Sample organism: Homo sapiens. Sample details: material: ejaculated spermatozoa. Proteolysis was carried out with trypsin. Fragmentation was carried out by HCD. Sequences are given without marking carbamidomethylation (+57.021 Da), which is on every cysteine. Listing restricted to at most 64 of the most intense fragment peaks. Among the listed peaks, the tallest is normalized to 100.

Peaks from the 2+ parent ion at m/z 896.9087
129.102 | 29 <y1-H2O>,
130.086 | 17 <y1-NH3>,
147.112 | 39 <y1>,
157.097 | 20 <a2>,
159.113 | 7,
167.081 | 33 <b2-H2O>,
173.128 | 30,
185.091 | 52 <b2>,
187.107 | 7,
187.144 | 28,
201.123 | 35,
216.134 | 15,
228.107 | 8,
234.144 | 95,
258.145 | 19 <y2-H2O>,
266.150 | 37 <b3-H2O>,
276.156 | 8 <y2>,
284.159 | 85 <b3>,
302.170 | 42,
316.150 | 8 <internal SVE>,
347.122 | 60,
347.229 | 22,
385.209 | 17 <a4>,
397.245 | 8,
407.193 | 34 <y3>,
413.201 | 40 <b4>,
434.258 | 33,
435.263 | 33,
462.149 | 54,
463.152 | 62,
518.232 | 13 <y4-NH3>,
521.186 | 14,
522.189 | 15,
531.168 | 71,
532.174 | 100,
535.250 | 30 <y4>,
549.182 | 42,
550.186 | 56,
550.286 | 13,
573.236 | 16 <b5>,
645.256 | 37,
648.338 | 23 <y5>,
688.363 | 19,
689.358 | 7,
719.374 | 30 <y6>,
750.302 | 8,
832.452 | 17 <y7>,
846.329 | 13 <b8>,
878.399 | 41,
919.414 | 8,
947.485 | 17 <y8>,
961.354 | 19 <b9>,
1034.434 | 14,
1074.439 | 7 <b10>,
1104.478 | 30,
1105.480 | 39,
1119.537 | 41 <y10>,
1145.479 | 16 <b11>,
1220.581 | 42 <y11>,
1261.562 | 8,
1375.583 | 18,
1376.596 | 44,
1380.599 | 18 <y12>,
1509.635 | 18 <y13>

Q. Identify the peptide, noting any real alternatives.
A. PSVECTGDDIALQMEK
Estimated probability: 99%
Competing matches: none

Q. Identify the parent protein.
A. Spermatogenesis-associated protein 31E1 (SPATA31E1, Q6ZUB1), residues 29 to 44.

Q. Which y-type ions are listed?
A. y1, y2, y3, y4, y5, y6, y7, y8, y10, y11, y12 and y13.

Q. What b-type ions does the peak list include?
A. b2, b3, b4, b5, b8, b9, b10 and b11.

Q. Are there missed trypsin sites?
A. No missed cleavages.